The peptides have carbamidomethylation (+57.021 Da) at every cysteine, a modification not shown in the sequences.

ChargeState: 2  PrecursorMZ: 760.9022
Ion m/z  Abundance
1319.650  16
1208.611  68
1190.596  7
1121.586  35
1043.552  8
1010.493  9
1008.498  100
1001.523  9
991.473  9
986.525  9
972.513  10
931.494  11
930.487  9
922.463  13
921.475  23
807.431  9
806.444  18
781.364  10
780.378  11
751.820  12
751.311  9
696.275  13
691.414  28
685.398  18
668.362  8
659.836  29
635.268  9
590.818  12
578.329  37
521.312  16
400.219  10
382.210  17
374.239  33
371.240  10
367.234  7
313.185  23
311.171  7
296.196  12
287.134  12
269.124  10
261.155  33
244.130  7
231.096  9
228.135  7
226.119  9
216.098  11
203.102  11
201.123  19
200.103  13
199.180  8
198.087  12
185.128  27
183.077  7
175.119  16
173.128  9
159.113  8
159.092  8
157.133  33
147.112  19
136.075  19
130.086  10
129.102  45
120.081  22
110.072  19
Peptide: LAQSLSDDLGFLNK, probability 0.99
Calculated mass: 1519.7882 Da
Precursor mass error: +1.1 ppm
Cleavages seen: 12 of 13
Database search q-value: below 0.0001
Species: Bacillus atrophaeus
Observed mass: 1519.790 Da
Order not shown by the fragments: L1-A2
Marked peaks: 1008.498: y9, 1208.611: y11, 129.102: y1-18, 578.329: y5, 1121.586: y10, 157.133: a2, 374.239: y3, 261.155: y2, 659.836: y12-18^2, 691.414: y6, 185.128: b2, 313.185: b3, 921.475: y8, 120.081: F immonium, 147.112: y1, 201.123: int(SL), 806.444: y7, 382.210: b4-18, 1319.650: y12-17, 521.312: y4, 200.103: int(AQ), 287.134: int(AQS), 198.087: int(QS-18), 216.098: int(QS), 400.219: b4, 130.086: y1-17, 269.124: int(AQS-18), 173.128: int(SL-28), 991.473: y9-17, 228.135: int(LN), 244.130: y2-17, 1190.596: y11-18

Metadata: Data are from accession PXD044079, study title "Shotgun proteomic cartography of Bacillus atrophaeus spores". Species: Bacillus atrophaeus ATCC 9372. Recorded for this sample: strain: ATCC 9372; material: spores; extract: SDS-PAGE single band, trypsin digest. Protease used: trypsin. Instrument used: Q Exactive HF.